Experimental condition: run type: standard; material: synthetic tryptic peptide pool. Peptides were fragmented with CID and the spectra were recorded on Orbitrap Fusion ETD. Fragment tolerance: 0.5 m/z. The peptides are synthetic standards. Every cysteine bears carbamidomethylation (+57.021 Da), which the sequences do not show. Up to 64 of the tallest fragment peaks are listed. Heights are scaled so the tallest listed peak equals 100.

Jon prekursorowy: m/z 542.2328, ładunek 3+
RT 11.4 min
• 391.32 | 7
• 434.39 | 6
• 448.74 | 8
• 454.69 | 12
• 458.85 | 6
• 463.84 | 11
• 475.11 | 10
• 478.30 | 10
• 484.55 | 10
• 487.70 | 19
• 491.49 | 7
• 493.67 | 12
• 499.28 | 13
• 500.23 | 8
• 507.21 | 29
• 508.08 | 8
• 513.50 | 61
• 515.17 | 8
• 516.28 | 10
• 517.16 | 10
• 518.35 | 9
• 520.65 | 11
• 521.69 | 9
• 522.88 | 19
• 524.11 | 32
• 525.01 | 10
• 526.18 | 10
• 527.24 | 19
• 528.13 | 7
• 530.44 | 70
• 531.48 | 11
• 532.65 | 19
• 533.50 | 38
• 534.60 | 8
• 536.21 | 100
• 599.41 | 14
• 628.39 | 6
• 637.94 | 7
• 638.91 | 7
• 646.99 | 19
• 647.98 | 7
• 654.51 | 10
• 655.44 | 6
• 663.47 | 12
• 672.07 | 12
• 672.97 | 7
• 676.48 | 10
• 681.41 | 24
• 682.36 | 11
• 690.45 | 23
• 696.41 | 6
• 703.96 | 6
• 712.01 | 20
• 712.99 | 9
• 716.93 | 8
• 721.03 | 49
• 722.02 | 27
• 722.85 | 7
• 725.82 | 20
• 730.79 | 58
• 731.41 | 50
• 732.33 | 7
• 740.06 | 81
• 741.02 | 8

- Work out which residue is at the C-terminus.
  Q, that is, glutamine.

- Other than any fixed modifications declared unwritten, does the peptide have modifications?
  Nope.

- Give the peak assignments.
  * 434.39 = y4
* 628.39 = y6 +GH
* 599.41 = y11++
* 663.47 = y12++ +Q
* 721.03 = y13++ +D
* 513.50 = y14+++ +P
* 515.17 = b5
* 391.32 = b7++ +EH
* 499.28 = b9++ +TD
* 646.99 = b12++ +GHT
* 690.45 = b13++ +S
* 740.06 = b14++ +V
* 536.21 = precursor-H2O+++

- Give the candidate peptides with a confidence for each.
  SPDQSEHTDGHTSVQ
Estimated probability: 0.99
Other contenders: nothing close